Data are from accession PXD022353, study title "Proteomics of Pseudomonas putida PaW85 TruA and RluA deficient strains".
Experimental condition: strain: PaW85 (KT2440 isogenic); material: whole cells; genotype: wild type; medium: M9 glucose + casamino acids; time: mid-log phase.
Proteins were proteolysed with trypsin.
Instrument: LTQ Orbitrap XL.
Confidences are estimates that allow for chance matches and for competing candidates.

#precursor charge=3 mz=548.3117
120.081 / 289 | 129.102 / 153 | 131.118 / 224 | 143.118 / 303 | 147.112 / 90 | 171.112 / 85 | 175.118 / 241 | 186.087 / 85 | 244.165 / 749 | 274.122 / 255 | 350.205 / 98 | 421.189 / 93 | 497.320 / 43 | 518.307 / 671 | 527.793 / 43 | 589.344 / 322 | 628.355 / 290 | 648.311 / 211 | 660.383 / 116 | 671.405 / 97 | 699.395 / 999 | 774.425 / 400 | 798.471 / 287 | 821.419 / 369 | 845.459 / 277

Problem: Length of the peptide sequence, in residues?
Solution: A total of 16 residues.

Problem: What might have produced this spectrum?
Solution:
* RVALGMAVANAAPFVR (99%)

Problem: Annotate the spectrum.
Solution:
* 120.081 = b2-NH3++
* 143.118 = internal-VA-CO
* 171.112 = internal-VA
* 175.118 = y1
* 186.087 = internal-AN
* 350.205 = b7++
* 497.320 = b5
* 518.307 = y4
* 527.793 = b11++
* 589.344 = y5
* 628.355 = b6
* 660.383 = y6
* 671.405 = a7
* 699.395 = b7
* 774.425 = y7
* 798.471 = b8
* 845.459 = y8